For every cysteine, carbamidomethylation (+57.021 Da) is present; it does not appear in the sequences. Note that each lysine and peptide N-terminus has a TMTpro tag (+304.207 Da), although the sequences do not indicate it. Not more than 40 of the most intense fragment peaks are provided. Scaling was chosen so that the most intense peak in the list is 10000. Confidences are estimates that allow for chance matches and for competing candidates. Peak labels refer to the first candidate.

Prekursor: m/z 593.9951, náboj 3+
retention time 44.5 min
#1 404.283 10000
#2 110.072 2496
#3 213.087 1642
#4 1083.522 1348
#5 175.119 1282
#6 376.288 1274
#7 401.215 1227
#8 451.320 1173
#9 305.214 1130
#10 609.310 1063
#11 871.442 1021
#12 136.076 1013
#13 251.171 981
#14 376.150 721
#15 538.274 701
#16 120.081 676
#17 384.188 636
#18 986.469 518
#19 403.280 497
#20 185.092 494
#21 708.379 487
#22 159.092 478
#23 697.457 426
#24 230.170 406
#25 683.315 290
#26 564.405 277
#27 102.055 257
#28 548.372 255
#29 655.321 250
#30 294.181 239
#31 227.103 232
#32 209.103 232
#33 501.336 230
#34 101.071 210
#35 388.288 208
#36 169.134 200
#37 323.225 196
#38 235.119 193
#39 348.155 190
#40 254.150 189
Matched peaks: 175.119 y1 +R, 401.215 y3 +PE, 538.274 y4 +H, 609.310 y5 +A, 708.379 y6 +V, 871.442 y7 +Y, 986.469 y8 +D, 1083.522 y9 +P, 404.283 b1 +V, 501.336 b2 +P, 697.457 b4 +PV, 384.188 y3-17, 376.288 a1, 185.092 int. PD-28, 209.103 int. AH, 213.087 int. PD, 227.103 int. PE, 235.119 int. HP, 294.181 int. PPV, 376.150 int. PDY, 683.315 int. PDYVAH, 102.055 imm(E), 110.072 imm(H), 136.076 imm(Y), 305.214 tag ion
Interpretation: VPPVPDYVAHPER
Conf.: 99%
PTMs: only the fixed ones
Error: -0.3 ppm
Intensity explained: 82%
Protein: U5 small nuclear ribonucleoprotein TSSC4 (TSSC4, Q9Y5U2)
Residues whose order the peaks leave open: P3-V4, P11-E12

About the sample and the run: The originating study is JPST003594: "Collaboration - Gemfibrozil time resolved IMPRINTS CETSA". The material is from Homo sapiens. Sample details: strain: PC3; fraction: 8. Protein cleavage by trypsin. Fragmentation: HCD; instrument: Q Exactive.